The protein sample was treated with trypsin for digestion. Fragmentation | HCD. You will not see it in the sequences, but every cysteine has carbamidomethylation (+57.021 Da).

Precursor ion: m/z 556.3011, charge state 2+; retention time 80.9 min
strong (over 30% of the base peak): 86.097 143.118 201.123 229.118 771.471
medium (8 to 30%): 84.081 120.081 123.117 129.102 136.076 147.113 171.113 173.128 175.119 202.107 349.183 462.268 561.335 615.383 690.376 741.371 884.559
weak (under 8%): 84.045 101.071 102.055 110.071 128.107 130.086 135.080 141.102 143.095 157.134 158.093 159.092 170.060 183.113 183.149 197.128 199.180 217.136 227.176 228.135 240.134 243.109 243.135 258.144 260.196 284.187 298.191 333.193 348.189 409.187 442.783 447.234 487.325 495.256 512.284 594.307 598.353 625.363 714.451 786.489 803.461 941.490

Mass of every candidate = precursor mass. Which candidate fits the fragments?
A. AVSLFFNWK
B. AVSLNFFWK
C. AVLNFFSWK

A; AVSLFFNWK. Matching the b and y ions to the spectrum gives 8 for A, 6 for B and 4 for C.

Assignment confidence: very strong, 99%
Labelled peaks: {"147.113": "y1+", "333.193": "y2+", "447.234": "y3+", "594.307": "y4+", "741.371": "y5+", "941.490": "y7+", "171.113": "b2+", "258.144": "b3+", "129.102": "y1-H2O+", "130.086": "y1-NH3+", "240.134": "b3-H2O+", "143.118": "a2+", "348.189": "int(SLF)", "409.187": "int(FFN)", "495.256": "int(SLFF)", "84.081": "imm K-NH3", "86.097": "imm L/I", "120.081": "imm F", "159.092": "imm W"}